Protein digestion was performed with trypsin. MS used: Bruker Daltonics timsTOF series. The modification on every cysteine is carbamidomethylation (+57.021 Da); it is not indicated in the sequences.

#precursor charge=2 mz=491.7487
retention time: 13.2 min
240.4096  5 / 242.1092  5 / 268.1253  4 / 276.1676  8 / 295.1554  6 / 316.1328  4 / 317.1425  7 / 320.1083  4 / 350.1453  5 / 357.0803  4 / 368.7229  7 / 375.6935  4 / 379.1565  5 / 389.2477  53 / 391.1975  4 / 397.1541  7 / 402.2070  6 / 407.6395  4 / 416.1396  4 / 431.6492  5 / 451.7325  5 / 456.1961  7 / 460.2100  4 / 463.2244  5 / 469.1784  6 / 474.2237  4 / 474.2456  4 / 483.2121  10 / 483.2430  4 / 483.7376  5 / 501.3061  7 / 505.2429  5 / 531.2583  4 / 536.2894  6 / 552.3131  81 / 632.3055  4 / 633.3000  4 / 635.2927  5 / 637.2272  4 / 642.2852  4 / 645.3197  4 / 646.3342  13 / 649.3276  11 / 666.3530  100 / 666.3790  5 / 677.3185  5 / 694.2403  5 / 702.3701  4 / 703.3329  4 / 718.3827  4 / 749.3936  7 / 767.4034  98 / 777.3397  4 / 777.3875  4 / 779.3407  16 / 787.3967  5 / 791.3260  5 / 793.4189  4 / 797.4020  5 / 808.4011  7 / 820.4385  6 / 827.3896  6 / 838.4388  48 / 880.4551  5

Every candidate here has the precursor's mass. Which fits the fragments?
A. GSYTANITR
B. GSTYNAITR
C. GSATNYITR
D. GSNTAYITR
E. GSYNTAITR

Answer: C

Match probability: 0.99
Peak labels: 666.3530 y5; 767.4034 y6; 552.3131 y4; 389.2477 y3; 838.4388 y7; 649.3276 y5-NH3; 276.1676 y2; 317.1425 b4; 749.3936 y6-H2O; 820.4385 y7-H2O; 375.6935 y6-NH3++; 391.1975 internal-NYI; 483.2430 prec-NH3++